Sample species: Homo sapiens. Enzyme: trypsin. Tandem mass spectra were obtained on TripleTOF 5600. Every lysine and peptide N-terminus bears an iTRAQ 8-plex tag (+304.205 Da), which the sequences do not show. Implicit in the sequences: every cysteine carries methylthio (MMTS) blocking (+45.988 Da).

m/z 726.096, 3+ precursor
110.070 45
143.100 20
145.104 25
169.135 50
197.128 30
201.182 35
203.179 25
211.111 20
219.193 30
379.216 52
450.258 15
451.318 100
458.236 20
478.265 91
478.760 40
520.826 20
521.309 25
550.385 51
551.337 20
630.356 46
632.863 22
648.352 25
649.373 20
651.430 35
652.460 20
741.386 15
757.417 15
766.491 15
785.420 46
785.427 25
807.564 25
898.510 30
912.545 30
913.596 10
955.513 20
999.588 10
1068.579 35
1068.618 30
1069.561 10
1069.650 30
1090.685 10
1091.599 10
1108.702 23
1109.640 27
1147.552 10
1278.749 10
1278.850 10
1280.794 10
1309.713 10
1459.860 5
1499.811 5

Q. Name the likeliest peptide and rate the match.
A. GGQTHLGLPVFNTVK
Estimated probability: 99%

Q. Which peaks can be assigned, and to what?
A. 451.318: y1, 478.265: b7++, 550.385: y2, 630.356: b4-H2O, 785.420: b5, 110.070: Imm-H, 651.430: y3, 197.128: int PV, 912.545: y5, 1068.618: b8, 898.510: b6, 648.352: b4, 632.863: b10++, 458.236: int PVFN, 955.513: b7, 1278.749: y9

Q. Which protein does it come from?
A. Succinate--CoA ligase [ADP/GDP-forming] subunit alpha, mitochondrial (SUCLG1, P53597), residues 91 to 105.

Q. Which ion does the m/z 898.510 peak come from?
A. m/z 898.510 is assigned as b6, that is, the first 6 residues (GGQTHL), charge 1+.

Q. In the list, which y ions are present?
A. y1, y2, y3, y5 and y9.